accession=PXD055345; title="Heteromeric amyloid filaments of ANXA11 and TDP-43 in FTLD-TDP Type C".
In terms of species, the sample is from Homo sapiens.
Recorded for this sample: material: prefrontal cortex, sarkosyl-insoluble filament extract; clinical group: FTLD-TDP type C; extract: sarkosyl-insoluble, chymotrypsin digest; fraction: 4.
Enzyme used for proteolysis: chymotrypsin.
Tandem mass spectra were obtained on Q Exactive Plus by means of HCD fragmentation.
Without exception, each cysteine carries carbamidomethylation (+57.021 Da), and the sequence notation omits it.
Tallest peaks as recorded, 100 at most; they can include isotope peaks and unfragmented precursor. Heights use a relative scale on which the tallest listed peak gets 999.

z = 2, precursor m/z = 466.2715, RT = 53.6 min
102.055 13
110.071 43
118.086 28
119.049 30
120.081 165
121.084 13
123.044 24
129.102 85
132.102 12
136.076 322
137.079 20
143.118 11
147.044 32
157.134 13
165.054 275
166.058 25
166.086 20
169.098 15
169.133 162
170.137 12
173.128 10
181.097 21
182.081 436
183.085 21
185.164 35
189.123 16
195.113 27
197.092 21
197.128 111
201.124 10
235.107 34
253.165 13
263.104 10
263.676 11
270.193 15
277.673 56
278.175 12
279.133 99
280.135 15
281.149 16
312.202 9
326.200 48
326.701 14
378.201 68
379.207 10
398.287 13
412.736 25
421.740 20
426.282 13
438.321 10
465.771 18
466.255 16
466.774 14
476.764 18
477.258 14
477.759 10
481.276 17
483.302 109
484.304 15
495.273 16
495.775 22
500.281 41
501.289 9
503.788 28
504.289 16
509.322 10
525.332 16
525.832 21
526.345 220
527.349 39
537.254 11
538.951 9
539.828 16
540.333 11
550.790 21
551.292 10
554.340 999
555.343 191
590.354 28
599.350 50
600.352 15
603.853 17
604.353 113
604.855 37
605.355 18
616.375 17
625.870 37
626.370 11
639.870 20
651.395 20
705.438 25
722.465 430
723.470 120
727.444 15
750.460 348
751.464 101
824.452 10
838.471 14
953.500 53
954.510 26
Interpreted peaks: y1 +Y at 182.081, y2 +V at 281.149, y3 +P at 378.201, b2 +RI at 270.193, b4 +GV at 426.282, b5 +G at 483.302, b6 +A at 554.340, b6^2+ at 277.673, b7 +P at 651.395, b7^2+ at 326.200, b8 +V at 750.460, b2-NH3 at 253.165, a4 at 398.287, a6 at 526.345, a8 at 722.465, internal AP at 169.098, internal PV-CO at 169.133, internal PV at 197.128, imm. Y at 136.076, imm. Y M+1 at 137.079, internal PV-CO M+1 at 170.137, y1 M+1 at 183.085, b6^2+ M+1 at 278.175, b7^2+ M+1 at 326.701, y3 M+1 at 379.207, b5 M+1 at 484.304, a6 M+1 at 527.349, b6 M+1 at 555.343, a8 M+1 at 723.470, b8 M+1 at 751.464
Best match: RIGVGAPVY
Confidence: firm
Molecular formula: C43H70N12O11
Theoretical neutral mass: 930.5287 Da
Precursor error: -0.3 ppm
Explained intensity: 66%
Cleavages seen: 6 of 8
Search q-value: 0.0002
Protein match: Core histone macro-H2A.1 (MACROH2A1, O75367)
Residues: 40-48
Taxon: Homo sapiens
Precursor neutral mass: 930.528 Da